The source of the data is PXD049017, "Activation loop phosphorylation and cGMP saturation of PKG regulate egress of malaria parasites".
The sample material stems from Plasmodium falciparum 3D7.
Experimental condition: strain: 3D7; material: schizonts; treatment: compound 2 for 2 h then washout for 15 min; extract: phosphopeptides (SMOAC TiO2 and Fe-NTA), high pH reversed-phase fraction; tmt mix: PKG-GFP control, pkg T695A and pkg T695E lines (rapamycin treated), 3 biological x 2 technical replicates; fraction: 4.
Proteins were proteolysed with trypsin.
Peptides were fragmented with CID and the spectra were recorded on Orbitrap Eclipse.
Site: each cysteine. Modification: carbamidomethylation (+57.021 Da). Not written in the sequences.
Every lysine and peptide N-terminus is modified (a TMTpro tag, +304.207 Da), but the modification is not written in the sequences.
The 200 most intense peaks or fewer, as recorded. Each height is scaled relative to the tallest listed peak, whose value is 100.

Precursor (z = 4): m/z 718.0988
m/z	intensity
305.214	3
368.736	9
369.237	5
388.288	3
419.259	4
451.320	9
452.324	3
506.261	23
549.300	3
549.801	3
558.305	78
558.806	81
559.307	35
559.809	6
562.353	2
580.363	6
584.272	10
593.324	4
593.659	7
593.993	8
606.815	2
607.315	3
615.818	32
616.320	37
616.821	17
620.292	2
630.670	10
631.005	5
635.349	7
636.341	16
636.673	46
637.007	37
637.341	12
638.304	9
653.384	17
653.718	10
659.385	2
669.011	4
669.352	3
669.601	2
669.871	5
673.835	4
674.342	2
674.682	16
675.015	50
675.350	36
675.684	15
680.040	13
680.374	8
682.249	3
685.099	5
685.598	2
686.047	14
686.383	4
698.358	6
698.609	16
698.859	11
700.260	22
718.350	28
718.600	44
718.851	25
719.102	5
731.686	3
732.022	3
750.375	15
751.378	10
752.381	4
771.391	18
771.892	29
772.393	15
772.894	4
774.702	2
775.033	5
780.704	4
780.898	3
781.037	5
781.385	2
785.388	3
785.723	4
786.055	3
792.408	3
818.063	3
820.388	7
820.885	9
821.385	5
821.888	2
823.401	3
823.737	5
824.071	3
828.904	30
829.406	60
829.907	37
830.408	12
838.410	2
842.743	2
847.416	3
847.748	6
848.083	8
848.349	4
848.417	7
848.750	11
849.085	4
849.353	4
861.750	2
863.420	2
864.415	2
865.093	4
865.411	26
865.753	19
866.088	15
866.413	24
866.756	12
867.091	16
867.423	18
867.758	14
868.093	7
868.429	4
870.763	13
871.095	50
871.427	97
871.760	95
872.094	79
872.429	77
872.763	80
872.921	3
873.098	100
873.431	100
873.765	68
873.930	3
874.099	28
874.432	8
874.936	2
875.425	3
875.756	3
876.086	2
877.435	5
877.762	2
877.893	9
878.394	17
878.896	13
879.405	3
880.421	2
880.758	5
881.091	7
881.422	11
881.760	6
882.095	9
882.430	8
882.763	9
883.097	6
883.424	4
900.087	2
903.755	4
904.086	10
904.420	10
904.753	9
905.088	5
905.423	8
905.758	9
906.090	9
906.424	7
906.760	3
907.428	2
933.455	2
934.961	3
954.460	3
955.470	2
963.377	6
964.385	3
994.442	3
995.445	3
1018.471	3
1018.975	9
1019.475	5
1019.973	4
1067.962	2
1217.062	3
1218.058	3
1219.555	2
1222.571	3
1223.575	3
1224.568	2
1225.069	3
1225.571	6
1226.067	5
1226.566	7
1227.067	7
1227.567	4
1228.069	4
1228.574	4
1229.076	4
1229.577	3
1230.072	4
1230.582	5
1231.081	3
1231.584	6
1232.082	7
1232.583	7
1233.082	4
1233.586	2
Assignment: NFS(ph)DDEKDDSYEREK (99%)
Monoisotopic mass: 2868.3636 Da; Mass error: +0.9 ppm; Cleavages seen: 9 of 14; Protein match: Patatin-like phospholipase, putative (PF3D7_0209100, O96176); Protein positions: 18-32; Species: Plasmodium falciparum; Precursor neutral mass: 2868.366 Da; Residues the ladder does not order: F2-D4, K7-D8, S10-E12
Peak labels: cleaved tag at 305.214 | y3++ at 368.736 | y3++ M+1 at 369.237 | b1+ at 419.259 | y1+ at 451.320 | y1+ M+1 at 452.324 | b2-NH3+ at 549.300 | y6++ at 558.305 | y6++ M+1 at 558.806 | y6++ M+2 at 559.307 | y6++ M+3 at 559.809 | y2-H2O+ at 562.353 | y2+ at 580.363 | y9+++ at 593.324 | y9+++ M+1 at 593.659 | y9+++ M+2 at 593.993 | y7-H2O++ at 606.815 | y7++ at 615.818 | y7++ M+1 at 616.320 | y7++ M+2 at 616.821 | b3-H3PO4+ at 635.349 | y10+++ at 636.341 | y11+++ at 674.682 | b4-H3PO4+ at 750.375 | b4-H3PO4+ M+1 at 751.378 | b4-H3PO4+ M+2 at 752.381 | b8-H3PO4++ at 771.391 | b8-H3PO4++ M+1 at 771.892 | b8-H3PO4++ M+2 at 772.393 | b8-H3PO4++ M+3 at 772.894 | int. DDEK at 792.408 | b9-H3PO4++ at 828.904 | b9-H3PO4++ M+1 at 829.406 | b9-H3PO4++ M+2 at 829.907 | b9-H3PO4++ M+3 at 830.408 | b4+ at 848.349 | b9++ at 877.893 | b9++ M+1 at 878.394 | b9++ M+2 at 878.896 | b9++ M+3 at 879.405 | b5+ at 963.377 | b5+ M+1 at 964.385 | b6-H3PO4+ at 994.442 | b6-H3PO4+ M+1 at 995.445 | b12-H3PO4++ at 1018.471 | y14-H2O++ at 1217.062